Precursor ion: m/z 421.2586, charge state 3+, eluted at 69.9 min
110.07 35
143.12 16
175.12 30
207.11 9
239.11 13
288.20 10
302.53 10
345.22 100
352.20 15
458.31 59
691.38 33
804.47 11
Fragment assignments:
| m/z | ion |
|---|---|
| 175.12 | y1 +R |
| 288.20 | y2 +I |
| 345.22 | y3 +G |
| 458.31 | y4 +L |
| 352.20 | b3 +LTH |
| 691.38 | b6 +PLE |
| 804.47 | b7 +L |
| 239.11 | int(TH) |
| 110.07 | imm(H) |
Possible sequences:
1. LTHPLELLGIR (confident)
PTMs: none
Share of listed intensity explained: 90%
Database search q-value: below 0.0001
Stretches of unproven order: L1-H3, P4-E6

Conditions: The sample material stems from Microbacterium sp. Experimental condition: strain: HG3. Protein cleavage by trypsin. Spectrometer: Q Exactive HF.